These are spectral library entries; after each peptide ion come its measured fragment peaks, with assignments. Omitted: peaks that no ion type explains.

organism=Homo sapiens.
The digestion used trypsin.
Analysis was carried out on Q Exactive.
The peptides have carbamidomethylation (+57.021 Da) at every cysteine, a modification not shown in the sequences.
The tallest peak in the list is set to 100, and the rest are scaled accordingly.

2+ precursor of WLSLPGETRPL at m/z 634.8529
> {102.055, 3.9} immonium E
> {159.092, 29.2} immonium W
> {173.129, 2.5} internal-LS-CO
> {201.123, 3.4} internal-LS
> {272.176, 42.7} a2
> {300.173, 26.3} b2
> {369.192, 26.3} b3-H2O
> {385.212, 18.6} y7²⁺
> {387.203, 20.5} b3
> {482.275, 2.6} b4-H2O
> {486.304, 11.0} y4
> {672.365, 9.1} y6
> {769.419, 100.0} y7
> {882.503, 6.9} y8
> {969.539, 57.5} y9
> {1082.621, 6.1} y10
Posterior probability: 99%

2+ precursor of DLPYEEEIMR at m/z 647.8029
> {102.055, 4.4} immonium E
> {104.053, 4.7} immonium M
> {112.087, 3.3} immonium R-NH3
> {136.076, 8.5} immonium Y
> {158.093, 6.1} y1-NH3
> {175.119, 24.4} y1
> {289.132, 7.9} y2-NH3
> {298.176, 3.2} a3
> {306.159, 49.8} y2
> {326.171, 100.0} b3
> {461.240, 2.4} a4
> {489.233, 5.6} b4
> {618.277, 3.9} b5
> {638.797, 13.1} parent-H2O²⁺
> {747.316, 2.5} b6
> {876.364, 1.9} b7
> {969.434, 40.7} y7
> {989.447, 6.2} b8
Posterior probability: 85%
Runners-up: DPLYEEEIMR (5%); LDPYEEEIMR (5%)